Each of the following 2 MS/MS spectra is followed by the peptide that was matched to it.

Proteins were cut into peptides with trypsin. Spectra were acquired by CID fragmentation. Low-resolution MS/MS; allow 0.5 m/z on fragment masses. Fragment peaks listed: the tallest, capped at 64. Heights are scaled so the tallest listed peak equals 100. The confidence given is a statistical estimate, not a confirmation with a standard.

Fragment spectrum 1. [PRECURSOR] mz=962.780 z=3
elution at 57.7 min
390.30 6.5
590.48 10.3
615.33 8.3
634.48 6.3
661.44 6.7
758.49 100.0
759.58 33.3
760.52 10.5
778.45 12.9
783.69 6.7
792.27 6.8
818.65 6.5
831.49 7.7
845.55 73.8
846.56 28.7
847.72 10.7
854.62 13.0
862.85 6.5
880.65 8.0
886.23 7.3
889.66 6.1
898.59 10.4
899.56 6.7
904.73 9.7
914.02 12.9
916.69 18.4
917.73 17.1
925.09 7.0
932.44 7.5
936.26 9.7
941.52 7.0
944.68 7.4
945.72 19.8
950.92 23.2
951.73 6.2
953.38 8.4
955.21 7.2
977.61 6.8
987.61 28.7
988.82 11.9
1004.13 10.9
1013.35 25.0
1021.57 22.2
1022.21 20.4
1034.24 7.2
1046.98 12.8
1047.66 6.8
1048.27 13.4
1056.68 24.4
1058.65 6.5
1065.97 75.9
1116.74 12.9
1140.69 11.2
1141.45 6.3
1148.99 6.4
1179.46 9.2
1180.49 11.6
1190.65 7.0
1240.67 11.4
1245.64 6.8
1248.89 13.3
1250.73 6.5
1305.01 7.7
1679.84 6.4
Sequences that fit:
* DLDTWYKEQSAAM[+15.9949]SQEAASPATVQSR | 90%
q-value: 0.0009; Order taken from the database: D1-Y6, K7-Q9, S10-M13, S14-Q15, T22-V23, Q24-R26
Ions assigned: 390.30 -> y3+, 590.48 -> y5+ or b9++, 661.44 -> y6+, 758.49 -> y7+, 759.58 -> y7+ isotope, 778.45 -> b13++, 845.55 -> y8+, 846.56 -> y8+ isotope, 854.62 -> y17++, 886.23 -> b15++, 898.59 -> y9-H2O+, 916.69 -> y9+, 941.52 -> b16-H2O++, 987.61 -> y10+, 1021.57 -> b18++, 1046.98 -> y20++, 1116.74 -> y11+, 1148.99 -> b21++, 1190.65 -> b22-H2O++

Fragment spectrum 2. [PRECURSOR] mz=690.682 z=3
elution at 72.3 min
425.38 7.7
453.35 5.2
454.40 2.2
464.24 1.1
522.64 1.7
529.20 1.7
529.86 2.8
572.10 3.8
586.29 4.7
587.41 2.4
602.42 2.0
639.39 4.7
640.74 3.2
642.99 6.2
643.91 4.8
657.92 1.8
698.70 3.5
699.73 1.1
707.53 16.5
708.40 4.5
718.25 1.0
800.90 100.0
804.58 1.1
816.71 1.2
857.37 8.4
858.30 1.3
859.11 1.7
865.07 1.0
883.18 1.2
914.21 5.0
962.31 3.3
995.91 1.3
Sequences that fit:
* EDLIWELLNQAQEHFGK | 98%
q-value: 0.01; Order taken from the database: E1-L3, N9-K17
Ions assigned: 453.35 -> b4-H2O+, 529.86 -> y9++, 586.29 -> y10++, 639.39 -> b5-H2O+, 642.99 -> y11++, 707.53 -> y12++, 800.90 -> y13++, 857.37 -> y14++